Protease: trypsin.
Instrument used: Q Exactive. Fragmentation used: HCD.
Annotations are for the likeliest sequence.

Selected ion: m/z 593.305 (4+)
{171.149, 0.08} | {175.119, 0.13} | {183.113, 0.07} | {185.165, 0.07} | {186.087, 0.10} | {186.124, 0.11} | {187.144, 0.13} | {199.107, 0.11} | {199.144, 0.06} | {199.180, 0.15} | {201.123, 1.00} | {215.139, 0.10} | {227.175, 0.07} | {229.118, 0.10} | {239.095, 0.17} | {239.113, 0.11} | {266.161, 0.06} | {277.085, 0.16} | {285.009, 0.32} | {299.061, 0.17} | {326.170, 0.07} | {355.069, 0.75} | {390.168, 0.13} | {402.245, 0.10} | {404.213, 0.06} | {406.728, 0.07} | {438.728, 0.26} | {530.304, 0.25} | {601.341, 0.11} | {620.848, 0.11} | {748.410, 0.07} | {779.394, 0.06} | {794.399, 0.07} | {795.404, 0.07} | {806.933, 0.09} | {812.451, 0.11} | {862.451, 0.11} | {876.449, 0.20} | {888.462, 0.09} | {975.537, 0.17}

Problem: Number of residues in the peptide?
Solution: Residues: 20.

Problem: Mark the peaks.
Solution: 175.119 y1+ +R; 402.245 y3+ +NL; 530.304 y4+ +Q; 601.341 y5+ +A; 748.410 y6+ +F; 862.451 y7+ +N; 975.537 y8+ +L; 620.848 y10++ +HK; 806.933 y14++; 888.462 y15++ +Y; 229.118 b2+ +DI; 201.123 a2+

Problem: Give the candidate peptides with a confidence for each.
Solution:
* DIQTHYGSLDHKLNFAQNLR (0.99)

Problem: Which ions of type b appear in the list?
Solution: b2.

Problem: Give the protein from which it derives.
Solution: HD domain protein (RIL182_00630, C7G585), residues 102 to 121.